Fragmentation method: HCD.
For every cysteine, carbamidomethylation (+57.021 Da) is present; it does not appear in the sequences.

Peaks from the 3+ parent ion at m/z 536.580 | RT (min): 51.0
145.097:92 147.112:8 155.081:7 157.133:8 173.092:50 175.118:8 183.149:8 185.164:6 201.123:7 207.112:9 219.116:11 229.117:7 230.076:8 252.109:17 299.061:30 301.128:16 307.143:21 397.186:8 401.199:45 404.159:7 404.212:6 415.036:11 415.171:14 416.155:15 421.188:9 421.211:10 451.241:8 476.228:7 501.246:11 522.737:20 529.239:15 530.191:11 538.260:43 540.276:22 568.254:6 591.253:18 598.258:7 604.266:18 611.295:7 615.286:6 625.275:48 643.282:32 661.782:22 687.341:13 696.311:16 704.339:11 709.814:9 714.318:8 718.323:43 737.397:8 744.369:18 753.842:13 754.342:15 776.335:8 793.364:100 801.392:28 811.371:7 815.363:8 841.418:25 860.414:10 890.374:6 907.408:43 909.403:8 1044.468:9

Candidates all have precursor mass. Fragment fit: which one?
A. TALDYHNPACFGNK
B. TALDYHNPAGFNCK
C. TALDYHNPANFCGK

The answer is B.

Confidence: 0.99
Fragment assignments: 793.364 y7; 145.097 a2; 173.092 b2; 625.275 y5; 401.199 b4; 718.323 y12^2; 907.408 y8; 661.782 y11^2; 307.143 y2; 522.737 y9^2; 604.266 y10^2; 252.109 int. HN; 301.128 int. YH; 696.311 y6; 754.342 y13^2+i; 416.155 int. DYH; 529.239 int. LDYH; 415.171 int. YHN; 753.842 y13^2; 421.188 y3; 1044.468 y9; 709.814 y12-17^2; 147.112 y1; 815.363 b7; 397.186 y7^2; 776.335 y7-17; 201.123 int. LD-28; 404.159 y3-17; 229.117 int. LD; 155.081 b2-18; 568.254 y4; 890.374 y8-17